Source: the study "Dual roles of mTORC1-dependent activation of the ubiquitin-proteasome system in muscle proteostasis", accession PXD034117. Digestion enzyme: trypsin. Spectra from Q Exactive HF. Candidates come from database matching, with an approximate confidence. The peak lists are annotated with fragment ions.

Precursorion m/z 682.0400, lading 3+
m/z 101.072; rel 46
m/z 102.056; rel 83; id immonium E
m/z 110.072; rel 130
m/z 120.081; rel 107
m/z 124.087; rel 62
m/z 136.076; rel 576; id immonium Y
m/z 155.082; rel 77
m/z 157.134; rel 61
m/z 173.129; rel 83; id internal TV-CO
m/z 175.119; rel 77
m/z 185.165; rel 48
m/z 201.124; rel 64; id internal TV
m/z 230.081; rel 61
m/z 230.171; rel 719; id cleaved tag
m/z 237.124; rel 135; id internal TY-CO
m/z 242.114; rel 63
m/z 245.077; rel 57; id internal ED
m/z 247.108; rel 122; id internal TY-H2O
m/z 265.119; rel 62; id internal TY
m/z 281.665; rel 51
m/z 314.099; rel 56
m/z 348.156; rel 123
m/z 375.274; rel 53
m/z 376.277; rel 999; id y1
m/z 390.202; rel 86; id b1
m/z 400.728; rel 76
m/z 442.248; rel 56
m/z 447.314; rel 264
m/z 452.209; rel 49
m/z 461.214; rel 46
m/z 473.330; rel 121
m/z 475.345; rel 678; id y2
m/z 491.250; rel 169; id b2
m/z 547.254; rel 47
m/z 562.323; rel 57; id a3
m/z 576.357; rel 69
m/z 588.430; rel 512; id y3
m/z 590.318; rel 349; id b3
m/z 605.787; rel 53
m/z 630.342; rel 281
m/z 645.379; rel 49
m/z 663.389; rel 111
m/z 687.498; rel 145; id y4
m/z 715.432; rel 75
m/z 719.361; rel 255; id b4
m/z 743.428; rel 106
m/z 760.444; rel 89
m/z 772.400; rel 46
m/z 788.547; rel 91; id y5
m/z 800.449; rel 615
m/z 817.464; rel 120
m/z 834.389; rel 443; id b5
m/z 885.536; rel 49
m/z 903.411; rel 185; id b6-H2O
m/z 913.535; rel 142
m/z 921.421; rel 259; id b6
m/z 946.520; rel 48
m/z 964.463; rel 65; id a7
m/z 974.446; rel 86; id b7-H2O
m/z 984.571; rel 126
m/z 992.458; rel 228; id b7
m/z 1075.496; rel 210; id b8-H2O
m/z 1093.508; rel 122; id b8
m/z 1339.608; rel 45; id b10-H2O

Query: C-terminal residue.
Lysine (K)

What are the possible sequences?
1) [TMT6plex]-C[Carbamidomethyl]TVEDSATYTVLVK[TMT6plex], probability 99%

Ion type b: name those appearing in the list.
b1, b2, b3, b4, b5, b6, b7 and b8.

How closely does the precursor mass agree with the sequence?
We calculate m/z 682.0394, so the error is +0.9 ppm.

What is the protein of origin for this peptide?
Myomesin-3 (Myom3, A2ABU4), residues 220 to 233.

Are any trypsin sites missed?
There are none.